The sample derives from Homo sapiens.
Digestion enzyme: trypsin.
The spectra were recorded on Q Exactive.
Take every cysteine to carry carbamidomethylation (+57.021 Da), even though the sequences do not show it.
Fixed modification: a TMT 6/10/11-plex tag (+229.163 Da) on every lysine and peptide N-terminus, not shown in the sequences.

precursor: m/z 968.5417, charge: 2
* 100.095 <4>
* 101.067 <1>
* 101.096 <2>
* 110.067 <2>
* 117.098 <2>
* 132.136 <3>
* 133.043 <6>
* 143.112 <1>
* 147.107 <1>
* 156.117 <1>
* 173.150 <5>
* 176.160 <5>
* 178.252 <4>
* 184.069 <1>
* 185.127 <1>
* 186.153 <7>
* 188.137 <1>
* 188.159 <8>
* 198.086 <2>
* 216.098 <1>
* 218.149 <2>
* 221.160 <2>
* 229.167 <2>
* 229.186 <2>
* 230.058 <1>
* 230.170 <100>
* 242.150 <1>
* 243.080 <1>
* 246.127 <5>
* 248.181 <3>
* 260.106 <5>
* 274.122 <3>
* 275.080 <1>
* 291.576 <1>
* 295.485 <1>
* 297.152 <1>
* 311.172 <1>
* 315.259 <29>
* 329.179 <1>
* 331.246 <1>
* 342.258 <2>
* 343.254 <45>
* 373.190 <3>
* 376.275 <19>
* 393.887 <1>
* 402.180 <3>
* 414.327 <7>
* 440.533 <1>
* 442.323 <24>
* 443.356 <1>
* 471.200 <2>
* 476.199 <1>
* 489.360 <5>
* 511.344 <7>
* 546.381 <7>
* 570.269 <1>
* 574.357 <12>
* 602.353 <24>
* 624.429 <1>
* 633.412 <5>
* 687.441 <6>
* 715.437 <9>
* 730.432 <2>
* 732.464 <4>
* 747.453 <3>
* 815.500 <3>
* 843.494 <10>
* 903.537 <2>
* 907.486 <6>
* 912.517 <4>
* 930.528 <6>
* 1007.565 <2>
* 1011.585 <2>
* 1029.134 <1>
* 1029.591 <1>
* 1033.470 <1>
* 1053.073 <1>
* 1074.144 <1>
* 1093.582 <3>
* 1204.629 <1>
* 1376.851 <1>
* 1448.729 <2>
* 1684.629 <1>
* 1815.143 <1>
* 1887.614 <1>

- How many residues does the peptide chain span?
  Residue count: 13.

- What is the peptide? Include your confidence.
  LVCLQSVCNSGLK (firm, 99%)

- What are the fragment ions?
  {"immonium C(cam)": 133.043, "internal-QS-H2O": 198.086, "internal-QS": 216.098, "cleaved tag": 230.170, "internal-LQ": 242.150, "internal-CL-CO": 246.127, "internal-VC": 260.106, "internal-CL": 274.122, "internal-CN": 275.080, "internal-LQS-H2O": 311.172, "a1": 315.259, "internal-LQS": 329.179, "b1": 343.254, "internal-VCL": 373.190, "y1": 376.275, "internal-CLQ": 402.180, "a2": 414.327, "b2": 442.323, "y2": 489.360, "y3": 546.381, "a3": 574.357, "b3": 602.353, "y4": 633.412, "a4": 687.441, "b4": 715.437, "y5-NH3": 730.432, "y5": 747.453, "a5": 815.500, "b5": 843.494, "y6": 907.486, "b6-H2O": 912.517, "b6": 930.528, "b7-H2O": 1011.585, "b7": 1029.591, "y8": 1093.582}

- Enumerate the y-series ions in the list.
  y1, y2, y3, y4, y5, y6 and y8.

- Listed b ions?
  b1, b2, b3, b4, b5, b6 and b7.

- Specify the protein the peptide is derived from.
  Vacuolar protein sorting-associated protein 33A (VPS33A, Q96AX1), residues 409 to 421.

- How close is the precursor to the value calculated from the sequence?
  The error is +0.1 ppm relative to the theoretical m/z of 968.5416.